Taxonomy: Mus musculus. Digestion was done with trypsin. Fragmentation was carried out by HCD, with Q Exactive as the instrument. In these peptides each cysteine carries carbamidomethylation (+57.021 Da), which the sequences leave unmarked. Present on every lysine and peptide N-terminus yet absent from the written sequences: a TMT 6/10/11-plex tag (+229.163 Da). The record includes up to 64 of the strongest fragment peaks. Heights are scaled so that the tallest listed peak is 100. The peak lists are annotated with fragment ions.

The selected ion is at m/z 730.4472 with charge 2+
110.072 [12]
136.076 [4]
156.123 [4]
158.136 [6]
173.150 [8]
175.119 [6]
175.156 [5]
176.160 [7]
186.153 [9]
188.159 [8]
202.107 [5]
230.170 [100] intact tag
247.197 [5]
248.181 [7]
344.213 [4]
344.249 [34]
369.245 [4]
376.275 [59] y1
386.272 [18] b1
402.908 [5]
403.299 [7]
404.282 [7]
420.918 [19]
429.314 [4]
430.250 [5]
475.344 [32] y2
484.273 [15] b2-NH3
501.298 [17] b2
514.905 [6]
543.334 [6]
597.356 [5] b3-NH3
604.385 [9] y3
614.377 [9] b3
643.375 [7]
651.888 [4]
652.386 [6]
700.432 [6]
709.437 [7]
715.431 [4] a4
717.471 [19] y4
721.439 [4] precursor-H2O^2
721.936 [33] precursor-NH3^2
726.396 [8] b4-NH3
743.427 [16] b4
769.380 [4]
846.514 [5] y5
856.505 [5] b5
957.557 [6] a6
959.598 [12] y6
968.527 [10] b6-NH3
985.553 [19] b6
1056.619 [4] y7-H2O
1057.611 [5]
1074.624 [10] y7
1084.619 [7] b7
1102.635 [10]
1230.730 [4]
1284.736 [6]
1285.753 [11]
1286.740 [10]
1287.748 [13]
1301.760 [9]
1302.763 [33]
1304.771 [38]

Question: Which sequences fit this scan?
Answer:
  RDLELEVK (prob. 99%)

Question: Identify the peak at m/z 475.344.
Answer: The signal at m/z 475.344 corresponds to y2, namely the last 2 residues (VK), charge 1+.